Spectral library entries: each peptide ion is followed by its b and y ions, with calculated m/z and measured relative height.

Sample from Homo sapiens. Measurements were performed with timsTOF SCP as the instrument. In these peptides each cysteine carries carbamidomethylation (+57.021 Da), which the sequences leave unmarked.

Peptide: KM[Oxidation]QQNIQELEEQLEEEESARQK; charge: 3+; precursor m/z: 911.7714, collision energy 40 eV
276.138/180 [b2]
431.272/694 [y3]
502.310/425 [y4]
508.745/784 [b8++]
629.808/999 [b10++]
646.298/754 [b5]
718.384/497 [y6]
738.352/664 [y12++]
814.901/772 [b13++]
847.427/215 [y7]
976.469/197 [y8]
1105.512/365 [y9]
1229.588/652 [y20++]

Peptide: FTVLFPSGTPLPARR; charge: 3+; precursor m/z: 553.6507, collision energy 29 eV
249.123/443 [b2]
434.262/934 [y8++]
526.304/394 [y10++]
599.838/999 [y11++]
656.380/464 [y12++]
705.914/621 [y13++]
709.447/432 [y6]
756.438/675 [y14++]
849.451/427 [b8]
1410.822/49 [y13]

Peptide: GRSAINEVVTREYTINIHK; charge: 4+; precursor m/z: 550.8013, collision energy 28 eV
284.172/184 [y2]
300.167/455 [b6++]
301.162/386 [b3]
364.688/602 [b7++]
372.199/643 [b4]
397.256/320 [y3]
414.222/485 [b8++]
444.751/393 [y7++]
485.283/779 [b5]
511.299/540 [y4]
514.280/301 [b10++]
587.322/298 [y9++]
599.326/558 [b6]
624.383/257 [y5]
637.846/511 [y10++]
656.852/999 [b12++]
687.380/356 [y11++]
725.430/147 [y6]
728.369/569 [b7]
736.915/536 [y12++]
738.384/639 [b13++]
788.908/371 [b14++]
801.436/547 [y13++]
827.437/378 [b8]
858.457/353 [y14++]
902.471/415 [b16++]
926.505/320 [b9]